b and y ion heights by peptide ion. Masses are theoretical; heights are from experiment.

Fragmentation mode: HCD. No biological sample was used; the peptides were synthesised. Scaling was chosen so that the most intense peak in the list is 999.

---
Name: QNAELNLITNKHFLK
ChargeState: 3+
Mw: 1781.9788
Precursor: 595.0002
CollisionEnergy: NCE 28
mz: [147.113,243.109,260.197,314.146,407.265,444.259,500.801,544.324,557.343,614.364,670.315,670.906,672.419,735.427,770.946,783.400,786.462,818.944,827.967,887.510,1000.594,1113.678]
intensity: [146,97,73,24,97,146,146,146,195,585,49,999,49,536,634,49,97,49,171,463,146,24]
ann: ["y1+","b2+","y2+","b3+","y3+","y7++","y8++","y4+","y9++","y10++","b6+","y11++","y5+","y12++","y13++","b7+","y6+","b14++","y14++","y7+","y8+","y9+"]

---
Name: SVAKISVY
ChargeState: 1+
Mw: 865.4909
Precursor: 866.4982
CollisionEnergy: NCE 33
mz: [187.108,258.145,281.150,386.240,499.324,586.356,609.361,680.398,685.424]
intensity: [230,160,30,310,999,320,110,80,160]
ann: ["b2+","b3+","y2+","b4+","b5+","b6+","y5+","y6+","b7+"]

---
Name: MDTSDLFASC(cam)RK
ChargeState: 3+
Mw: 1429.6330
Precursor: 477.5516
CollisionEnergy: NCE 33
mz: [147.113,247.075,275.642,303.214,311.160,348.122,384.695,441.237,463.245,498.750,542.266,550.181,550.277,592.790,621.314,650.304,663.265,768.382,881.466,996.493,1083.525]
intensity: [80,260,40,40,70,40,180,210,100,140,300,40,549,410,999,450,20,819,210,150,110]
ann: ["y1+","b2+","y4++","y2+","y5++","b3+","y6++","y7++","y3+","y8++","y9++","b5+","y4+","y10++","y5+","y11++","b6+","y6+","y7+","y8+","y9+"]

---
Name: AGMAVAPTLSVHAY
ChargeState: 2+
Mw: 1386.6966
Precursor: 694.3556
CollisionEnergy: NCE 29
mz: [182.081,253.118,260.106,331.143,390.177,430.212,444.235,479.753,489.246,501.249,576.278,689.362,790.409,887.462,958.499,1057.568,1128.605]
intensity: [50,20,559,809,519,340,150,50,80,180,120,70,50,999,709,260,110]
ann: ["y1+","y2+","b3+","b4+","y3+","b5+","y8++","y9++","y4+","b6+","y5+","y6+","y7+","y8+","y9+","y10+","y11+"]

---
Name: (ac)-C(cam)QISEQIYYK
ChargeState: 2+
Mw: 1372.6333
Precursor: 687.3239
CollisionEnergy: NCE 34
mz: [147.113,310.176,331.107,444.191,473.239,531.223,586.324,714.382,843.425,930.457,1043.541,1171.599]
intensity: [609,569,799,320,659,60,320,140,200,999,320,160]
ann: ["y1+","y2+","b2+","b3+","y3+","b4+","y4+","y5+","y6+","y7+","y8+","y9+"]

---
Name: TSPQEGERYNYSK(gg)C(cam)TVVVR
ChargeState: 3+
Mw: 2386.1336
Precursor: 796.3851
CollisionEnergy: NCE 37
mz: [175.119,189.087,274.187,373.256,472.324,573.372,733.403,829.925,894.446,922.957,975.540,987.479,1051.508,1062.572,1100.034,1339.679]
intensity: [589,200,160,210,220,360,729,190,60,809,260,999,839,340,699,100]
ann: ["y1+","b2+","y2+","y3+","y4+","y5+","y6+","y12++","y13++","y14++","y7+","y15++","y16++","y8+","y17++","y10+"]

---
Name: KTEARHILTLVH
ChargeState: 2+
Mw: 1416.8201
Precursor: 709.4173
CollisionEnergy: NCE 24
mz: [156.077,255.145,359.193,368.229,469.277,525.806,530.325,582.361,586.331,631.883,645.370,832.504,836.474,949.558,1050.605,1059.642,1163.690,1262.758]
intensity: [999,250,20,70,90,70,30,370,30,889,80,20,80,100,30,30,170,539]
ann: ["y1+","y2+","b3+","y3+","y4+","b9++","y9++","y5+","b5+","b11++","y11++","y7+","b7+","b8+","b9+","y9+","b10+","b11+"]

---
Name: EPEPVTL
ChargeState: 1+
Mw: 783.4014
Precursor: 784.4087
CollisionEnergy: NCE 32
mz: [227.103,233.150,332.218,356.145,429.271,453.198,552.266,653.314,655.366]
intensity: [859,639,60,130,999,90,70,40,70]
ann: ["b2+","y2+","y3+","b3+","y4+","b4+","b5+","b6+","y6+"]

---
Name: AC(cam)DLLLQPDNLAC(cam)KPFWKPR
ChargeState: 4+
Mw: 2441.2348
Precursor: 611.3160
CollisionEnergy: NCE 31
mz: [175.119,232.075,272.172,347.102,400.267,415.737,460.186,479.785,543.617,559.800,573.270,586.346,595.319,651.861,686.354,708.882,733.414,766.396,806.895,814.413,814.922,830.467,878.951,935.493,958.562,1118.593,1189.630]
intensity: [50,130,80,200,40,40,130,20,290,40,270,20,160,60,130,170,30,160,90,40,999,240,40,60,40,50,50]
ann: ["y1+","b2+","y2+","b3+","y3+","y6++","b4+","y7++","y13+++","y8++","b5+","y4+","y9++","y10++","b6+","y11++","y5+","y12++","b14++","b7+","y13++","y6+","y14++","y15++","y7+","y8+","y9+"]

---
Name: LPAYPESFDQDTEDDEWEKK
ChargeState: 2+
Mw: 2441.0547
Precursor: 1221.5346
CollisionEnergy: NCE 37
mz: [147.113,211.144,275.208,282.181,404.250,445.245,590.330,671.340,719.372,834.399,949.426,999.416,1020.467,1078.469,1179.516,1294.543,1422.602,1537.629,1684.697,1771.729,1997.825]
intensity: [120,889,330,999,140,200,230,40,190,180,180,40,30,110,190,100,40,50,50,30,60]
ann: ["y1+","b2+","y2+","b3+","y3+","b4+","y4+","b6+","y5+","y6+","y7+","y16++","b9+","y8+","y9+","y10+","y11+","y12+","y13+","y14+","y16+"]

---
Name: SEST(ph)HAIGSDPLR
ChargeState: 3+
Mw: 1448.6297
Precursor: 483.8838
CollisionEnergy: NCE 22
mz: [193.132,217.082,250.645,322.672,347.116,379.214,385.256,403.658,432.168,483.262,500.283,533.198,587.315,617.285,644.336,681.806,693.224,757.420,806.308,863.329]
intensity: [20,120,10,10,20,10,140,30,10,999,40,20,40,140,260,10,150,30,50,20]
ann: ["y3++","b2+","y4++","y6++","b6++","y7++","y3+","b7++","b8++","y9++","y4+","b10++","y5+","y11++","y6+","y12++","b6+","y7+","b7+","b8+"]

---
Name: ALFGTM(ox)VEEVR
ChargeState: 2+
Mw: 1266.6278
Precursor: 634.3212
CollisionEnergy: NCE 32
mz: [175.119,185.128,274.187,332.197,389.218,389.692,403.230,440.216,468.726,490.266,532.273,542.261,598.803,631.341,637.301,778.376,879.424,936.445,1083.514]
intensity: [280,999,589,80,50,130,280,270,60,10,669,559,30,769,10,400,260,979,500]
ann: ["y1+","b2+","y2+","b3+","b4+","y6++","y3+","y7++","y8++","b5+","y4+","y9++","y10++","y5+","b6+","y6+","y7+","y8+","y9+"]

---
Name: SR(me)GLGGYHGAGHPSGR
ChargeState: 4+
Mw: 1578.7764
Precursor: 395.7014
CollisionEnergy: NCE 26
mz: [175.119,208.616,232.140,277.146,292.479,305.656,319.172,341.175,346.834,365.841,369.686,384.848,388.860,416.225,421.717,438.215,441.550,450.228,485.283,485.746,514.257,542.305,553.284,576.768,582.786,610.306,681.343,705.368,738.364,842.427,899.448,970.485,1027.507]
intensity: [30,999,50,30,210,20,370,30,20,10,310,20,100,659,110,160,10,140,20,120,509,140,10,20,220,20,10,250,30,40,10,20,90]
ann: ["y1+","y4++","y2+","y5++","y9+++","y6++","y3+","y7++","y10+++","y11+++","y8++","y12+++","b12+++","y4+","b8++","y9++","y14+++","b9++","b5+","b10++","b11++","b6+","y5+","y12++","b12++","y6+","y7+","b7+","y8+","b8+","b9+","b10+","b11+"]

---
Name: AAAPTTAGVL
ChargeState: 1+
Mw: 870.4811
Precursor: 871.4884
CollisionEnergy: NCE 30
mz: [214.119,311.171,460.277,513.267,584.304,641.325,658.377,740.394]
intensity: [210,200,210,410,340,490,999,300]
ann: ["b3+","b4+","y5+","b6+","b7+","b8+","y7+","b9+"]